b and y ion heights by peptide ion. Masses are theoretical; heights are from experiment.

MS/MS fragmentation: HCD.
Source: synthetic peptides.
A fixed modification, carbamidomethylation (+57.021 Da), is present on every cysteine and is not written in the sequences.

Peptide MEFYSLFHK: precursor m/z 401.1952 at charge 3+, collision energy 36
142.5895	1	y2(2+)
147.1128	19	y1
216.1237	1	y3(2+)
261.0904	61	b2
284.1717	100	y2
397.7134	2	y6(2+)
408.1588	14	b3
431.2401	45	y3
544.3242	17	y4
631.3562	49	y5
794.4196	21	y6

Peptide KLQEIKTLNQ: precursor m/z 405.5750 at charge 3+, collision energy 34
147.0764	100	y1
185.6261	3	b3(2+)
242.1863	50	b2
261.1194	8	y2
370.2449	41	b3
421.2607	28	b7(2+)
423.2400	3	y7(2+)
477.8028	17	b8(2+)
499.2875	69	b4
534.8242	18	b9(2+)
603.3461	10	y5
612.3715	64	b5
740.4665	25	b6
841.5142	6	b7

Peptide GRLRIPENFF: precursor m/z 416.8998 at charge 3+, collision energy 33
166.0863	39	y1
214.1299	2	b2
242.1611	11	b4(2+)
298.7032	12	b5(2+)
313.1547	3	y2
327.2139	1	b3
347.2296	4	b6(2+)
411.7509	44	b7(2+)
468.7723	100	b8(2+)
483.3150	1	b4
542.3065	5	b9(2+)
822.4944	3	b7
936.5374	4	b8

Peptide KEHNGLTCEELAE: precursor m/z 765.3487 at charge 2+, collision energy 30
148.0604	15	y1
219.0975	24	y2
258.1448	2	b2
332.1816	5	y3
395.2037	5	b3
461.2242	2	y4
470.7189	4	b8(2+)
509.2467	4	b4
535.2402	20	b9(2+)
566.2681	2	b5
599.7615	100	b10(2+)
656.3035	50	b11(2+)
679.3522	9	b6
691.8221	32	b12(2+)
780.3999	9	b7
940.4305	4	b8
1069.4731	10	b9
1198.5157	24	b10
1311.5997	7	b11

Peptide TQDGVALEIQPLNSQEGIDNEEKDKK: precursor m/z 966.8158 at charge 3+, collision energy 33
147.1128	9	y1
230.1135	100	b2
275.2078	47	y2
345.1405	38	b3
390.2347	16	y3
402.1619	32	b4
445.7325	2	y7(2+)
501.2303	15	b5
503.2460	1	y8(2+)
518.3297	16	y4
572.2675	7	b6
588.2988	4	y10(2+)
647.3723	11	y5
652.8201	1	y11(2+)
685.3515	4	b7
760.3654	3	y13(2+)
776.4149	5	y6
814.3941	6	b8
817.3868	7	y14(2+)
873.9288	3	y15(2+)
890.4578	28	y7
922.4553	60	y16(2+)
927.4782	3	b9
986.4846	4	y17(2+)
1005.4847	18	y8
1043.0266	10	y18(2+)
1055.5367	2	b10
1107.5479	11	y19(2+)
1118.5688	5	y9
1164.0898	11	y20(2+)
1175.5902	23	y10
1199.6084	19	y21(2+)
1249.1427	2	y22(2+)
1277.6534	6	y23(2+)
1304.6328	12	y11
1335.1669	7	y24(2+)
1432.6914	3	y12
1519.7235	14	y13
1633.7664	10	y14
1746.8505	2	y15
1843.9032	27	y16

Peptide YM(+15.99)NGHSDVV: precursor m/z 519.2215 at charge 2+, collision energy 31
118.0863	36	y1
217.1547	14	y2
310.1183	9	b5(2+)
311.1060	13	b2
411.1478	100	b7(2+)
619.2293	11	b5
727.3369	21	y7
821.2883	56	b7
874.3723	14	y8
920.3567	23	b8

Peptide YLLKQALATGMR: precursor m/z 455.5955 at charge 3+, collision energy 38
175.1190	63	y1
182.0941	3	y3(2+)
268.1365	3	y5(2+)
277.1547	30	b2
306.1594	7	y2
363.1809	51	y3
390.2387	5	b3
464.2286	68	y4
488.2738	7	y9(2+)
518.3337	4	b4
535.2657	100	y5
646.3923	10	b5
648.3497	16	y6
717.4294	21	b6
719.3868	32	y7
847.4454	36	y8
975.5404	4	y9